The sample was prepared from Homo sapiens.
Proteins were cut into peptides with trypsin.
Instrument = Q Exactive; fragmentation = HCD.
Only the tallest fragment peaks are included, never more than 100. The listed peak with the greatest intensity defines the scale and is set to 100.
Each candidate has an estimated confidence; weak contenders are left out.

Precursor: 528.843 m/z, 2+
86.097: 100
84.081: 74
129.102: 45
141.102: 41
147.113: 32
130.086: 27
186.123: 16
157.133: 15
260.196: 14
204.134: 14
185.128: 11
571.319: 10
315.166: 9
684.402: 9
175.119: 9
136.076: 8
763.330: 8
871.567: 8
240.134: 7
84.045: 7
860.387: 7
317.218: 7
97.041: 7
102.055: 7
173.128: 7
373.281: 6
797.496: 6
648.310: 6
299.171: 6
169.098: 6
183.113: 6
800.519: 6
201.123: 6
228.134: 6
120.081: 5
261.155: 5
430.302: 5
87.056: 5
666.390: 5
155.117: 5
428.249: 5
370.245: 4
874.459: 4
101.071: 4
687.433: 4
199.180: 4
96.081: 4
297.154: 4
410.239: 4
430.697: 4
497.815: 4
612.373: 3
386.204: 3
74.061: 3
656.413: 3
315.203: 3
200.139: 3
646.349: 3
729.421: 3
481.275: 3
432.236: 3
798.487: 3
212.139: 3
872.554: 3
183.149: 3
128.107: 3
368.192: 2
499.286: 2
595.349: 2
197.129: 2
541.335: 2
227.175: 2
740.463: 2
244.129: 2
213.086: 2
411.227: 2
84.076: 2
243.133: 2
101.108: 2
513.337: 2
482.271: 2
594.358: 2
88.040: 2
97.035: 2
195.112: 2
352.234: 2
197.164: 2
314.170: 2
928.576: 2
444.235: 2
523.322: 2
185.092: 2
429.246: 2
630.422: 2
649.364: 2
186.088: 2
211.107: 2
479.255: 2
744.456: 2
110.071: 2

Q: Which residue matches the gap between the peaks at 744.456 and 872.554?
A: A difference of 128.098 is observed; it matches lysine (K), residue mass 128.095.

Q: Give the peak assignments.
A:
  74.061 imm. T
  84.081 imm. K-NH3
  86.097 imm. L/I
  87.056 imm. N
  101.108 imm. K
  129.102 y1-H2O+
  130.086 y1-NH3+
  147.113 y1+
  157.133 a2+
  185.128 b2+
  260.196 y2+
  297.154 NVT-H2O internal
  315.166 NVT internal
  373.281 y3+
  410.239 b4-NH3+
  430.302 y4+
  513.337 y5-H2O+
  630.422 y6+
  666.390 b7-H2O+
  684.402 b7+
  744.456 y7+
  872.554 y8+

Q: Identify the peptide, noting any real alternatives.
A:
1. LAKNVTGLLK: 99%

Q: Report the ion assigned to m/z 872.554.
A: m/z 872.554 corresponds to y8+, i.e. the last 8 residues (KNVTGLLK), charge 1+.

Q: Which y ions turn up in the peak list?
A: y1, y2, y3, y4, y6, y7 and y8.

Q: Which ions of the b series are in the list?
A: b2 and b7.